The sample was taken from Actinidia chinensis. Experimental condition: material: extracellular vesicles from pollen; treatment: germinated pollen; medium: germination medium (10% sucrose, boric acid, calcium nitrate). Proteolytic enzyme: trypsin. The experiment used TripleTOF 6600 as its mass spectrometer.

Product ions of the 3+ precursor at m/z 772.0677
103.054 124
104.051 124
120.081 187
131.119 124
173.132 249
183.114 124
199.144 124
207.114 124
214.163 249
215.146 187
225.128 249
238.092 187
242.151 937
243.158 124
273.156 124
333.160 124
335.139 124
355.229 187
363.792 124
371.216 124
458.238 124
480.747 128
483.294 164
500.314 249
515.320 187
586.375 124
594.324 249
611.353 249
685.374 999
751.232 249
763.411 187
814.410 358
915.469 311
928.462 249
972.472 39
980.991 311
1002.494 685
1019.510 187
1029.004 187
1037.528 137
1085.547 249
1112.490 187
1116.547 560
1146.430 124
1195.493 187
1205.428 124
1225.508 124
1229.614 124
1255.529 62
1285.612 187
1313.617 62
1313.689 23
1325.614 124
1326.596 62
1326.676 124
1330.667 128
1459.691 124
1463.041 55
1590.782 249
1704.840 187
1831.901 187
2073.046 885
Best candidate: LQLQQLMETLNSTEPHYIR (high, 99%)
Modifications: none
Chemical formula: C101H164N28O32S
Precursor error: +1.1 ppm
Matched intensity: 51%
Cleavages seen: 13 of 18
Protein: Myosin-9 like (CEY00_Acc16434, A0A2R6QJ76)
Protein positions: 614-632
Species: Actinidia chinensis
Order not shown by the fragments: L1-Q2, P15-R19
Interpreted peaks: Imm-M at 104.051, b2 at 242.151, b3 at 355.229, y7++ at 458.238, b4 at 483.294, b5-NH3 at 594.324, b5 at 611.353, y5 at 685.374, y6 at 814.410, y7 at 915.469, y8 at 1002.494, b9 at 1085.547, y9 at 1116.547, y10 at 1229.614, y11 at 1330.667, y12 at 1459.691, y13 at 1590.782, y15 at 1831.901, y17 at 2073.046